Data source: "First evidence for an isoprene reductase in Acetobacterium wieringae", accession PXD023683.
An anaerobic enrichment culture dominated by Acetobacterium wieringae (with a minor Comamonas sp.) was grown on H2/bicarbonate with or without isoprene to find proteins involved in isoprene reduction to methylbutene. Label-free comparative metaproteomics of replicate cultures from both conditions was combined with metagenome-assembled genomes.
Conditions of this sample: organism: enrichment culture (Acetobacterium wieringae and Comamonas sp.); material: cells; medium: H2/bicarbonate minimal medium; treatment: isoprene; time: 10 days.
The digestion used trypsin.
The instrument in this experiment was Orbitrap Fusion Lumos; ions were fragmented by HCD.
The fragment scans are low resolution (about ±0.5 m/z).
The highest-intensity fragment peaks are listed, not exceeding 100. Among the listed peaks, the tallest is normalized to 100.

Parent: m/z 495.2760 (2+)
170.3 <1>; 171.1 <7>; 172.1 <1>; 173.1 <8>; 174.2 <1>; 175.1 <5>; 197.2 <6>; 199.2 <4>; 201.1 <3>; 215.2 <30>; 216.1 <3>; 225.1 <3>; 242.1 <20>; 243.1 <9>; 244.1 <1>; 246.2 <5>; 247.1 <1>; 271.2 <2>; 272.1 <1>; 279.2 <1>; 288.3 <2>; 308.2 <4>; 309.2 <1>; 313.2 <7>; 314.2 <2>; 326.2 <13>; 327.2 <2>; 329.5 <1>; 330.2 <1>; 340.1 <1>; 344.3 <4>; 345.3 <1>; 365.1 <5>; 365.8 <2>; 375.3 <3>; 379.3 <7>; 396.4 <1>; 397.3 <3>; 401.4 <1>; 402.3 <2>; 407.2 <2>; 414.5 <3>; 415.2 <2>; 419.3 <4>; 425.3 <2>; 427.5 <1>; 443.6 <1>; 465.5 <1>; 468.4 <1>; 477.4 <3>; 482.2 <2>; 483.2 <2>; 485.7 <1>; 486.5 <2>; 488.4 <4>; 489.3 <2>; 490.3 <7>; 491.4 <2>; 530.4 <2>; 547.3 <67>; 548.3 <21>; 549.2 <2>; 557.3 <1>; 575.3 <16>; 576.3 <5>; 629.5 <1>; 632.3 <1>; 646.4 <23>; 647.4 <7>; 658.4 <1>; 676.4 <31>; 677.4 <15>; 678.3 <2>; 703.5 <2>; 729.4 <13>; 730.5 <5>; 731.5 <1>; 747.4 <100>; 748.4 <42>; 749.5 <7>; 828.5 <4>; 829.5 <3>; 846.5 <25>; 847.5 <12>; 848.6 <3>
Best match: EITVGAMLR
Posterior probability: 0.99
PTMs: none
Chemical formula: C42H76N12O13S
Monoisotopic mass: 988.5376 Da
Backbone bonds with an ion: 7 of 8
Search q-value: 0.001
Measured neutral mass: 988.537 Da
Order taken from the database: E1-I2
Identified fragments: {"175.1": "y1+", "215.2": "a2+", "225.1": "b2-H2O+", "288.3": "y2+", "326.2": "b3-H2O+", "344.3": "b3+", "419.3": "y3+", "490.3": "y4+", "491.4": "y4+ 13C", "547.3": "y5+", "548.3": "y5+ 13C", "646.4": "y6+", "647.4": "y6+ 13C", "729.4": "y7-H2O+", "747.4": "y7+", "748.4": "y7+ 13C"}